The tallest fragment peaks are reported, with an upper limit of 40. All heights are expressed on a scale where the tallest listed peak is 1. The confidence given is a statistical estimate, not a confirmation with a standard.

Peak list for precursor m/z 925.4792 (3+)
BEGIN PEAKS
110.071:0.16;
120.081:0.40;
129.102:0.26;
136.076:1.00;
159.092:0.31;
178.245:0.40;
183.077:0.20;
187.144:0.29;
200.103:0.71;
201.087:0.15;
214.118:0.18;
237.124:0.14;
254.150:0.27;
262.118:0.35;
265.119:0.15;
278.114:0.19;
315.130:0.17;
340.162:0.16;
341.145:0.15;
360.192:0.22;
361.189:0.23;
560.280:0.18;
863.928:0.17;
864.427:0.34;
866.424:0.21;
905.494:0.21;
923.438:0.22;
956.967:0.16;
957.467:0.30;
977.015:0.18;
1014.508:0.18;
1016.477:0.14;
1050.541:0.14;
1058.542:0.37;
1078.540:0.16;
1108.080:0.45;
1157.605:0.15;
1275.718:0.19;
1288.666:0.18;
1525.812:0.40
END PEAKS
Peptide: AQFNVVYNEAISYLEKAKELDTTK
P(correct): 0.90
Next best: none
Neutral mass: 2773.416 Da
Order not fixed by the main ion series: A1-Q2, F3-N4, N8-I11, S12-Y13, L14-K16, A17-K24
Fragment ions: 120.081 -> F immonium; 129.102 -> y1-H2O; 136.076 -> Y immonium; 183.077 -> b2-NH3; 200.103 -> b2; 201.087 -> internal-EA; 214.118 -> internal-NV; 262.118 -> internal-FN; 278.114 -> internal-YN; 315.130 -> internal-NEA; 361.189 -> internal-FNV; 560.280 -> b5; 905.494 -> y8; 977.015 -> y17(2+); 1058.542 -> y18(2+); 1108.080 -> y19(2+); 1157.605 -> y20(2+); 1275.718 -> y11; 1525.812 -> y13

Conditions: Sampled organism(s): Prevotella intermedia ATCC 25611 = DSM 20706. Sample conditions: strain: ATCC 25611. Digestion of the proteins employed trypsin. Instrument used: Orbitrap Fusion Lumos.